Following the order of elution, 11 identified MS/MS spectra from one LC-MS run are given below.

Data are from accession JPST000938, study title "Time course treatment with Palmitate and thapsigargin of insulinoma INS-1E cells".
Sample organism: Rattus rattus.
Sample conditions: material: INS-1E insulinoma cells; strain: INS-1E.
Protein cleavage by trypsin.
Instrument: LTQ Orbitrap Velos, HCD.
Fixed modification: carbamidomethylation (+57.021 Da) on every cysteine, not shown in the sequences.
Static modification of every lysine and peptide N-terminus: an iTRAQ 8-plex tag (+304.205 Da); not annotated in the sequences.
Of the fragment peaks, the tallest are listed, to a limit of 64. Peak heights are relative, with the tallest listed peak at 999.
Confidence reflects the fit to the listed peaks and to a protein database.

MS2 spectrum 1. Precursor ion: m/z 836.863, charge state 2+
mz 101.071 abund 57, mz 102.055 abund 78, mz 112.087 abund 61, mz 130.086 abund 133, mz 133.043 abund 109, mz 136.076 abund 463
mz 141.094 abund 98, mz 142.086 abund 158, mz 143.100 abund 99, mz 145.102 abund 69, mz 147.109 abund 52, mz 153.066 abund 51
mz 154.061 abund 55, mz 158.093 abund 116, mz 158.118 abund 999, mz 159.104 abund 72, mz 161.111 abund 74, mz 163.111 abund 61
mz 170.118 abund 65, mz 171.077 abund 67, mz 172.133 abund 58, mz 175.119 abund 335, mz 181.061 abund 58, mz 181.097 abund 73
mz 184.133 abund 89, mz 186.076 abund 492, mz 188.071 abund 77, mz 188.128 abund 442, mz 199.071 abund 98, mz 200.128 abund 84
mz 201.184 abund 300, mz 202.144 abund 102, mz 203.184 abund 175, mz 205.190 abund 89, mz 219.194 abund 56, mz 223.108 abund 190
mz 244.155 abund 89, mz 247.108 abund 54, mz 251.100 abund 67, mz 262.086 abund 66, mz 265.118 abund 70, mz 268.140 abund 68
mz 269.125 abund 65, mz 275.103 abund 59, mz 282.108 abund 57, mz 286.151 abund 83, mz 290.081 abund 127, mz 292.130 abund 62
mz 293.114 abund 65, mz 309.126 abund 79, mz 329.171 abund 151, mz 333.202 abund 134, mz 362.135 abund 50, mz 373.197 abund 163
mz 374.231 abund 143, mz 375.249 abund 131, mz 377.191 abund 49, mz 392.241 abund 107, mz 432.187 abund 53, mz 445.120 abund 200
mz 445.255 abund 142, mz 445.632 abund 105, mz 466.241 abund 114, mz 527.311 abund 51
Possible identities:
* SYESM[+15.9949]CEYQR, 0.90
Chemical formula: C62[13C]7H105N18[15N]O25S2
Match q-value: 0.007
Peak annotations: imm. Y (136.076), y1 (175.119), y1-NH3 (158.093), y3 (466.241), imm. C(cam) (133.043), b1 (392.241), y2-NH3 (286.151), imm. E (102.055), imm. R-NH3 (112.087), imm. Q (101.071), a2 (527.311)

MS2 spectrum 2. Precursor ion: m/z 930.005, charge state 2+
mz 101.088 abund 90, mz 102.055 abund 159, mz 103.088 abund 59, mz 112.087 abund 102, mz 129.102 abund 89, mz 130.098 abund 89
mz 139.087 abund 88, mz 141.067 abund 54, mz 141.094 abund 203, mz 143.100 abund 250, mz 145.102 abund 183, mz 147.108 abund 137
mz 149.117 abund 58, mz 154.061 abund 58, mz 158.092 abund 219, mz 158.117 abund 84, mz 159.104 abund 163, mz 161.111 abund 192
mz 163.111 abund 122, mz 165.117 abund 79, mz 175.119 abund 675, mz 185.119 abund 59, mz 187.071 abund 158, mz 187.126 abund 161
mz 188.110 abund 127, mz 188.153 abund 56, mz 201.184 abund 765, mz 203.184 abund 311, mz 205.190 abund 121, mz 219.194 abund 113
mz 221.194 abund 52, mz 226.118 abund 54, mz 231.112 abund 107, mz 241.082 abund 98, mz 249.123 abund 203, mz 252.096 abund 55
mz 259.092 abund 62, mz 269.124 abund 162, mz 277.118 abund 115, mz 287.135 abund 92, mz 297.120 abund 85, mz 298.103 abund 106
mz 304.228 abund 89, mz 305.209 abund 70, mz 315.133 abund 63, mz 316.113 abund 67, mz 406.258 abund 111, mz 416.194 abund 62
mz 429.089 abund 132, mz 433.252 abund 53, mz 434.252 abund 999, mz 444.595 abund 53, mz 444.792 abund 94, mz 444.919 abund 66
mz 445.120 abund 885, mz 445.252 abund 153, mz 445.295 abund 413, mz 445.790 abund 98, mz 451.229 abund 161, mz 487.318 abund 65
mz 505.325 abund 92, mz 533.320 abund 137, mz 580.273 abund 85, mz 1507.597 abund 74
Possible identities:
* EVKQGEEFER, 0.99
Chemical formula: C67[13C]14H131N21[15N]2O26
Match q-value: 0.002
Peak annotations: b1 (434.252), y1 (175.119), y1-NH3 (158.092), y3 (451.229), imm. E (102.055), b2 (533.320), a1 (406.258), internal GEE-H2O (298.103), imm. R-NH3 (112.087), a2 (505.325), y2-NH3 (287.135), y4 (580.273), internal QGE-H2O (297.120), intact tag (305.209), internal GEE (316.113), internal QGE (315.133)

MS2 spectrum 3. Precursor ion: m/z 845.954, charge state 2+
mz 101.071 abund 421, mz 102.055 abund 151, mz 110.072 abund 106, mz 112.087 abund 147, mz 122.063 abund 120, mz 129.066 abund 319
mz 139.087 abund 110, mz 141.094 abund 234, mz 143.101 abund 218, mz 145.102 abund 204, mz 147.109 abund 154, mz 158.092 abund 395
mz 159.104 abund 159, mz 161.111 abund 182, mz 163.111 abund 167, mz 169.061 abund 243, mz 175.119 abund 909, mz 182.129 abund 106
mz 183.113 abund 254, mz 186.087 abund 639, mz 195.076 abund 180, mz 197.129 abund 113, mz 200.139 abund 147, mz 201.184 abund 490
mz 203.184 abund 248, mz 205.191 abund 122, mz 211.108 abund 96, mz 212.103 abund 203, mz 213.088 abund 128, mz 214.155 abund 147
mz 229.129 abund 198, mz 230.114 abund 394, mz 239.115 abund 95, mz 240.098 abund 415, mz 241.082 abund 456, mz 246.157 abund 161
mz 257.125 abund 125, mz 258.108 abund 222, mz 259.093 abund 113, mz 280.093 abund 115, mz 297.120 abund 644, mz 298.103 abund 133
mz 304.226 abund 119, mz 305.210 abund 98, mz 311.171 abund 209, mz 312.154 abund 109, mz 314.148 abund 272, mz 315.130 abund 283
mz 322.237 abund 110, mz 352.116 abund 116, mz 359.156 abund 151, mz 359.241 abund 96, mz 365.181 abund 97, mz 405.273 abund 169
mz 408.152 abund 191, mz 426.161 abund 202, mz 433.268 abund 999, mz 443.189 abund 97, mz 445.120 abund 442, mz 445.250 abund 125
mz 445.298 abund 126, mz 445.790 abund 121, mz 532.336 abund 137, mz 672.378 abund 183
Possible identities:
* QVTQEEGQQLAR, 0.99
Chemical formula: C63[13C]7H119N22[15N]O25
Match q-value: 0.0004
Peak annotations: b1 (433.268), y1 (175.119), internal EGQ-H2O (297.120), imm. Q (101.071), y1-NH3 (158.092), internal EGQ (315.130), internal GQQ (314.148), y2-NH3 (229.129), y6 (672.378), a1 (405.273), y2 (246.157), internal TQE (359.156), imm. E (102.055), imm. R-NH3 (112.087), b2 (532.336), intact tag (305.210), internal EGQQ (443.189), y3 (359.241)

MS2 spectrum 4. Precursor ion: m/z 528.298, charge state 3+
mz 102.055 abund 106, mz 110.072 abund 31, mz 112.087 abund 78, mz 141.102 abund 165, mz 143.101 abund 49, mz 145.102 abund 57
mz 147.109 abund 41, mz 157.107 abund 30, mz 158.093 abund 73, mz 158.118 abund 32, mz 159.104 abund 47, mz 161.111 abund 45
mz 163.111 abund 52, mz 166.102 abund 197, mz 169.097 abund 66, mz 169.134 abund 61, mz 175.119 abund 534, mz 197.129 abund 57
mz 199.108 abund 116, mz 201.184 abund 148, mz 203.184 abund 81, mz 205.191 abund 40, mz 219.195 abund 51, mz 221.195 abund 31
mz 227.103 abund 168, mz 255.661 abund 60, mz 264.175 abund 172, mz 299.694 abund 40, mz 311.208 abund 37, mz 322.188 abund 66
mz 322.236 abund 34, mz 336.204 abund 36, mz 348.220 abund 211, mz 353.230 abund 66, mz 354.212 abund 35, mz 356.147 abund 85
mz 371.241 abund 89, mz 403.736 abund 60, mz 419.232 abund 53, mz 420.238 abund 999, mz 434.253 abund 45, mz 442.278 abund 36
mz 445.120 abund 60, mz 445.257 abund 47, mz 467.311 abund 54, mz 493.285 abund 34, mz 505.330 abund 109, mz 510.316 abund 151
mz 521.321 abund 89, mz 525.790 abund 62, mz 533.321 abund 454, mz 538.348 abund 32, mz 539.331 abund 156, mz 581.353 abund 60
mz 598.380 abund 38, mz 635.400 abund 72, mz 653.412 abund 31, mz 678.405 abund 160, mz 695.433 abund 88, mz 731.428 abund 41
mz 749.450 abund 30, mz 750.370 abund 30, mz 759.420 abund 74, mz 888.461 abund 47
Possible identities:
* DLPEEPAPVRR, 0.99
Chemical formula: C62[13C]7H115N20[15N]O21
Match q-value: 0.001
Peak annotations: b1 (420.238), y1 (175.119), b2 (533.321), y6++ (348.220), y4++ (264.175), internal PE (227.103), internal PA-CO (141.102), y6-NH3 (678.405), y4-NH3 (510.316), internal PE-CO (199.108), a2 (505.330), imm. E (102.055), internal PAPVR (521.321), y6 (695.433), internal PEE (356.147), imm. R-NH3 (112.087), b4 (759.420), y1-NH3 (158.093), internal PVR (353.230), internal PA (169.097), y9++ (525.790), internal PV-CO (169.134), y5-NH3 (581.353), y7-H2O++ (403.736), y4-NH3++ (255.661), internal PV (197.129), b5 (888.461), a4 (731.428), y5++ (299.694), y5 (598.380), y1-H2O (157.107)

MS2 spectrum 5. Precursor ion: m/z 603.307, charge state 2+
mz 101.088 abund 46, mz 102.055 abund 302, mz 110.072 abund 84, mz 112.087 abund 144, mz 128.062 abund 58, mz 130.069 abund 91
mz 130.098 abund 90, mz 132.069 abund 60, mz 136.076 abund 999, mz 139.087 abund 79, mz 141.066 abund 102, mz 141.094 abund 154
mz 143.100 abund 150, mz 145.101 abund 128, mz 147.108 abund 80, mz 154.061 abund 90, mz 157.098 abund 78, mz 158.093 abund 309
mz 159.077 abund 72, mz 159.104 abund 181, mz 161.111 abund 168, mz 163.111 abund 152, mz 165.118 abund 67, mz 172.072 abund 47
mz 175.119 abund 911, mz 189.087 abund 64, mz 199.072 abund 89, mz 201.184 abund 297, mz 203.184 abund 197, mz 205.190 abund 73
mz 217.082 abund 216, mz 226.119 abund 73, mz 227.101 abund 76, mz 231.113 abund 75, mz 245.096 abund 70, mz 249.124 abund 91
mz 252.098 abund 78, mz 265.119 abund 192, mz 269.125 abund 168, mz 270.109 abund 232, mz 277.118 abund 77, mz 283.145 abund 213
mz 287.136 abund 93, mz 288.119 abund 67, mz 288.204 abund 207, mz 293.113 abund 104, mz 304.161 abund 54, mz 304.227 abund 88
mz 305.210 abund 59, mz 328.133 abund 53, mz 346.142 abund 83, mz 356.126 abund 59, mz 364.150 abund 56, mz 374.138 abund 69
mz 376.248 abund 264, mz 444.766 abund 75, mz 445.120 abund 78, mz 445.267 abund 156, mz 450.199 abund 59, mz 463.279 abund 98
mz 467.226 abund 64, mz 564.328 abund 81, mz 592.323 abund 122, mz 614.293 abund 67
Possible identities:
* ASEFYER, 0.99
Chemical formula: C47[13C]7H80N13[15N]O17
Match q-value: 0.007
Peak annotations: imm. Y (136.076), y1 (175.119), y1-NH3 (158.093), imm. E (102.055), b1 (376.248), b2-H2O (445.267), imm. R-NH3 (112.087), b3 (592.323), b2 (463.279), y2-NH3 (287.136), internal SEF-H2O (346.142), a3 (564.328), y4 (614.293), y3 (467.226), y3-NH3 (450.199), intact tag (305.210), internal SEF (364.150), y2 (304.161)

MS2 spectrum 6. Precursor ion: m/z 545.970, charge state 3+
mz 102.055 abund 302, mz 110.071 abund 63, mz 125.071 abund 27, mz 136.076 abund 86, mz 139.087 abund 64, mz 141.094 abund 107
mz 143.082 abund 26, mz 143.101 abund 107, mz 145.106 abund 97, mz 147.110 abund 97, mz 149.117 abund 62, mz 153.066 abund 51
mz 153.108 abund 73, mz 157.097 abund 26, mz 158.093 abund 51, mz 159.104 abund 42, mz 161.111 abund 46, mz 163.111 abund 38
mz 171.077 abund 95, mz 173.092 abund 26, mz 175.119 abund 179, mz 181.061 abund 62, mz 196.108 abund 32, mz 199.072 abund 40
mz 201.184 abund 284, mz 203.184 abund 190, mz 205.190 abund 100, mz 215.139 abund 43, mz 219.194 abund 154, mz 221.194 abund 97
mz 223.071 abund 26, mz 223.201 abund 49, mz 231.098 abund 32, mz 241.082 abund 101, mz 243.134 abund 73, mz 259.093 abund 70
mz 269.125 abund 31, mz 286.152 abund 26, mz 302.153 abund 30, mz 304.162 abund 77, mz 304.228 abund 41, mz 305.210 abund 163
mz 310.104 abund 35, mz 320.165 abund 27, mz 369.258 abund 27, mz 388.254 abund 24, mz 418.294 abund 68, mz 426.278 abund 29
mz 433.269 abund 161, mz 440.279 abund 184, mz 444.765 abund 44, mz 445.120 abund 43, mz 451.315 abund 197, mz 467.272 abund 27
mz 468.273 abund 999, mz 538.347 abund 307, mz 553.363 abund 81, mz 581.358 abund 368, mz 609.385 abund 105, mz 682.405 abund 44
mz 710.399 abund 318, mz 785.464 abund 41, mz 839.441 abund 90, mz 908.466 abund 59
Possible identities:
* YIEESTASK, 0.99
Chemical formula: C58[13C]14H118N16[15N]2O24
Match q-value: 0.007
Peak annotations: b1 (468.273), b2 (581.358), b3 (710.399), y2 (538.347), imm. E (102.055), y1 (451.315), a1 (440.279), intact tag (305.210), y3 (609.385), internal EE-H2O (241.082), b4 (839.441), imm. Y (136.076), a2 (553.363), internal IE (243.134), internal EE (259.093), b5-H2O (908.466), a3 (682.405), internal IE-CO (215.139), internal EE-CO (231.098), internal TA (173.092)

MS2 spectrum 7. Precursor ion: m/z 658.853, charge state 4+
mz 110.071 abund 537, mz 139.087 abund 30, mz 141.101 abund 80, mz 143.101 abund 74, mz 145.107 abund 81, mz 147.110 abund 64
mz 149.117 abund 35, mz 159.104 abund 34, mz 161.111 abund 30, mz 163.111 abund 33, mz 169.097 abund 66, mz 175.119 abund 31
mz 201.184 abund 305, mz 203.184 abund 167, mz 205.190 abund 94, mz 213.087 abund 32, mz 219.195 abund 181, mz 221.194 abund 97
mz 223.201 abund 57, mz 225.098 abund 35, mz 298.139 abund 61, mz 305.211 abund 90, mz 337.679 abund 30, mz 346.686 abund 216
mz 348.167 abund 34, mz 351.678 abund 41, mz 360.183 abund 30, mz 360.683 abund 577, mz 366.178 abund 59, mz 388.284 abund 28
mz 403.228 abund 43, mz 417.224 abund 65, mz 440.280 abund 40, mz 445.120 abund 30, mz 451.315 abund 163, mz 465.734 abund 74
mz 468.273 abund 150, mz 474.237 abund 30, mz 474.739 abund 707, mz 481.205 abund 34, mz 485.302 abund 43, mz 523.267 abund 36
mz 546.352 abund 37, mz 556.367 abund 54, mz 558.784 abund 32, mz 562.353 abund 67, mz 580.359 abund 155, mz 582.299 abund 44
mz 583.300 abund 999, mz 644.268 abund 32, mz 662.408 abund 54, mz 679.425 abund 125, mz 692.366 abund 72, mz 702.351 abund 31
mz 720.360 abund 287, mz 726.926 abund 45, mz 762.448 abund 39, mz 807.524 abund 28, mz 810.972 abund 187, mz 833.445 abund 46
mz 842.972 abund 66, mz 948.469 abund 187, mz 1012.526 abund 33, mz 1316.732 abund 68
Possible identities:
* YDHLDPAEM[+15.9949]EKVEK, 0.99
Chemical formula: C95[13C]21H186N27[15N]3O36S
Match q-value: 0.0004
Peak annotations: b2 (583.300), b5++ (474.739), b3++ (360.683), imm. H (110.071), b3 (720.360), y9-CH4SO++ (810.972), b5 (948.469), y1 (451.315), y2 (580.359), b1 (468.273), y3 (679.425), intact tag (305.211), internal PA-CO (141.101), b5-H2O++ (465.734), a3 (692.366), y2-H2O (562.353), internal PA (169.097), y9++ (842.972), b4++ (417.224), internal PAE (298.139), internal DHL (366.178), y4++ (556.367), b4 (833.445), b3-H2O++ (351.678), a1 (440.280), b6++ (523.267), internal DHLD (481.205), b7++ (558.784), internal DP (213.087), b3-H2O (702.351)

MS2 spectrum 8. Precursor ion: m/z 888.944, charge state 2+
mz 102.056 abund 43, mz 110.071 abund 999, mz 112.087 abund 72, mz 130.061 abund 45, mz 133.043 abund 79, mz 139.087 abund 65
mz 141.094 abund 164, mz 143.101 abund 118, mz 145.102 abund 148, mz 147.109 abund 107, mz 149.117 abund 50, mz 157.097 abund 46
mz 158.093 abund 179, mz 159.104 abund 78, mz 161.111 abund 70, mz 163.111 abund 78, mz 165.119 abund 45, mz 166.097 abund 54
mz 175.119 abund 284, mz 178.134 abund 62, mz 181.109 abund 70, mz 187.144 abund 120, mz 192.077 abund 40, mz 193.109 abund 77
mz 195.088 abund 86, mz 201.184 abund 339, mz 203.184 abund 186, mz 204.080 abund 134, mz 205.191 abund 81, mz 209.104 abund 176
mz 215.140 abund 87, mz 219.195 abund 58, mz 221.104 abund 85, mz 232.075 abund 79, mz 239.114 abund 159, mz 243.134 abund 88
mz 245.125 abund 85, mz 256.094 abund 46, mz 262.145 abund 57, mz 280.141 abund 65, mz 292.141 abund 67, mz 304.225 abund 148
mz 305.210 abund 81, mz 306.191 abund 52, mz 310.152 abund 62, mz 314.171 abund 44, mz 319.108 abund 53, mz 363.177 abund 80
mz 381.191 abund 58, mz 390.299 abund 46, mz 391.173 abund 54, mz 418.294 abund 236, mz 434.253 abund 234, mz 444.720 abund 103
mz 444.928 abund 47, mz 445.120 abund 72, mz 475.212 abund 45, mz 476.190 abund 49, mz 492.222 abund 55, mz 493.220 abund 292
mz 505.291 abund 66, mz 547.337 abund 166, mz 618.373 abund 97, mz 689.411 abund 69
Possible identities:
* LEAAHTLEDCASR, 0.99
Chemical formula: C66[13C]7H121N22[15N]O26S
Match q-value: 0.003
Peak annotations: imm. H (110.071), y4 (493.220), y1 (175.119), b1 (418.294), y1-NH3 (158.093), b2 (547.337), b3 (618.373), y2-NH3 (245.125), intact tag (305.210), imm. C(cam) (133.043), imm. R-NH3 (112.087), b4 (689.411), internal AHT-H2O (292.141), internal AAH (280.141), internal AHT (310.152), internal AAHT (381.191), internal CAS (319.108), y4-NH3 (476.190), a1 (390.299), y4-H2O (475.212), imm. E (102.056)

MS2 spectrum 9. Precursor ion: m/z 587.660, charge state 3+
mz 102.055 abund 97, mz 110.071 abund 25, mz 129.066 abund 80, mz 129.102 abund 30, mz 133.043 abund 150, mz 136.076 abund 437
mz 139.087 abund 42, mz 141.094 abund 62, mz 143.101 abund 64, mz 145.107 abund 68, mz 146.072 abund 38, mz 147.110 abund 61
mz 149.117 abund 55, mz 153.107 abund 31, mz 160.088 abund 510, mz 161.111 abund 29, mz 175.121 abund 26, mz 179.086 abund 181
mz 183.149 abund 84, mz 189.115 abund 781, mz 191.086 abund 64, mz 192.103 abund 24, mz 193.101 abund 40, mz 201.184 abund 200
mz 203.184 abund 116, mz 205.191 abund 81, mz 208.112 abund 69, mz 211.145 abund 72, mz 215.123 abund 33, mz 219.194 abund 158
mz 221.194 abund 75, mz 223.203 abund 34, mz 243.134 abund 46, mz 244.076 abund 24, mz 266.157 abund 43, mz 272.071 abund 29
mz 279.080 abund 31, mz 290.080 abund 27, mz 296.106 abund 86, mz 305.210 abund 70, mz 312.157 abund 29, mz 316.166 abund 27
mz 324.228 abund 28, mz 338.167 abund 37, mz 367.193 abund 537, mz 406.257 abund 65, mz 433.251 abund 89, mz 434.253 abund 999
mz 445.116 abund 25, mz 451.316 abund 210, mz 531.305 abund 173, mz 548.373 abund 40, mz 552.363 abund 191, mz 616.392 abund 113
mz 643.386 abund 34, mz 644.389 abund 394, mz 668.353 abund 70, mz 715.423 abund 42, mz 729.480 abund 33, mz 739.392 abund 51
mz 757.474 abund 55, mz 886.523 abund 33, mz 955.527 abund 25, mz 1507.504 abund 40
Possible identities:
* EPLLECYTK, 0.99
Chemical formula: C65[13C]14H129N17[15N]2O23S
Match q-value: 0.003
Peak annotations: b1 (434.253), imm. Y (136.076), b3 (644.389), y1 (451.316), y2 (552.363), b2 (531.305), imm. C(cam) (133.043), a3 (616.392), imm. E (102.055), intact tag (305.210), a1 (406.257), b4 (757.474), y3 (715.423), a4 (729.480), internal PLL (324.228)

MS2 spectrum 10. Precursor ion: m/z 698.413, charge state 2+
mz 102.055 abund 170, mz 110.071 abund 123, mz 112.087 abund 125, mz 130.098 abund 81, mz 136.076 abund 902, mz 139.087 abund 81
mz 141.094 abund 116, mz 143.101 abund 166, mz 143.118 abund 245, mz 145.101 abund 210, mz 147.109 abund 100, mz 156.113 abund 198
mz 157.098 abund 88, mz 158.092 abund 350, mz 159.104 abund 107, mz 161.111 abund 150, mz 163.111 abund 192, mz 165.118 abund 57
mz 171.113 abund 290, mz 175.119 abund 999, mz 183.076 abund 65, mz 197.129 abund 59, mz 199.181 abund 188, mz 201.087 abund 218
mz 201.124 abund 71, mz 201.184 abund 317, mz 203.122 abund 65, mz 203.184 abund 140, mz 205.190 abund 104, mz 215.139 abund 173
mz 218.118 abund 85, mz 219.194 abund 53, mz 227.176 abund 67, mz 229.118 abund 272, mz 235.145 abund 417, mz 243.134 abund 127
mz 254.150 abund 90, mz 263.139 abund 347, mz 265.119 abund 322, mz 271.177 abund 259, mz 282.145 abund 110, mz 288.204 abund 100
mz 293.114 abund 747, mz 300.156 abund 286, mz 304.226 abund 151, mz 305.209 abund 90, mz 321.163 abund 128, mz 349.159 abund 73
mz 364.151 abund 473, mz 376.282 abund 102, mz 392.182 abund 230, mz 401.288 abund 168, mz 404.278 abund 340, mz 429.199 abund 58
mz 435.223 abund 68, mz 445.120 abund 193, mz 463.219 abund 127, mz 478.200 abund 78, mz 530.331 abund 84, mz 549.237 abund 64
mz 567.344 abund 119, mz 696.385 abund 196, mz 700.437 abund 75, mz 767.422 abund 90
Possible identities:
* VYEAVELLR, 0.99
Chemical formula: C57[13C]7H106N15[15N]O18
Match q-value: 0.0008
Peak annotations: y1 (175.119), imm. Y (136.076), internal YEA (364.151), y1-NH3 (158.092), b1 (404.278), internal EAV (300.156), y2-NH3 (271.177), b3 (696.385), imm. E (102.055), y3 (401.288), internal YEAV (463.219), imm. R-NH3 (112.087), b2 (567.344), internal EAV-H2O (282.145), y2 (288.204), intact tag (305.209), b4 (767.422), y4 (530.331), y6 (700.437), internal EAVE (429.199)

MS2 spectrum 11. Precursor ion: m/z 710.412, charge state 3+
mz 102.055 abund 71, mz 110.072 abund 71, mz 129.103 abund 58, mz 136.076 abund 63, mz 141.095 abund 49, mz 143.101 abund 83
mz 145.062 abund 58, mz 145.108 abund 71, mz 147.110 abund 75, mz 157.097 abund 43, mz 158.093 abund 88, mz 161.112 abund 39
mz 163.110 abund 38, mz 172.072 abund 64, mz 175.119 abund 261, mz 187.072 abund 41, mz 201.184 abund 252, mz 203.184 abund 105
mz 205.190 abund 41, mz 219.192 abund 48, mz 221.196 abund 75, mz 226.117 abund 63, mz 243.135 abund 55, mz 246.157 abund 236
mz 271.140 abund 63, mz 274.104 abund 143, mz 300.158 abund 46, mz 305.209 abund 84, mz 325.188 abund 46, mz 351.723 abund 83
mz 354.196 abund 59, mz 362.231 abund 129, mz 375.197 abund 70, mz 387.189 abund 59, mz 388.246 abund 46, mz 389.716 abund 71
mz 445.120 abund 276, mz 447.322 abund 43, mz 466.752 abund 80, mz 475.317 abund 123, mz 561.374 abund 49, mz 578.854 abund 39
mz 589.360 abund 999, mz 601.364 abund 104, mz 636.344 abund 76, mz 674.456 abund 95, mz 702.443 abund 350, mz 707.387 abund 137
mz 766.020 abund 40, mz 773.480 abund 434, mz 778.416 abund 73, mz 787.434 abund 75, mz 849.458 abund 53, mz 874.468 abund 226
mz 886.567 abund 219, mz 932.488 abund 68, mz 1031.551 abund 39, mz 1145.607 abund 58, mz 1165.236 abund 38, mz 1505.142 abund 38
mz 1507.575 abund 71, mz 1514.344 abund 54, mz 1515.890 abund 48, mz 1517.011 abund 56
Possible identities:
* GLNIALVNGVSGELLEAR, 0.99
Chemical formula: C86[13C]7H161N26[15N]O29
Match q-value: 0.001
Peak annotations: b3 (589.360), b5 (773.480), b4 (702.443), y1 (175.119), y2 (246.157), y8 (874.468), b6 (886.567), internal SGE (274.104), b1 (362.231), b2 (475.317), y5 (601.364), a4 (674.456), y1-NH3 (158.093), intact tag (305.209), y7 (787.434), imm. E (102.055), y3 (375.197), internal NG (172.072), internal VNG (271.140), internal SGEL (387.189), internal SG (145.062), internal GV-CO (129.103), internal EL (243.135), a3 (561.374), internal GEL (300.158), internal GV (157.097), a2 (447.322), internal GE (187.072)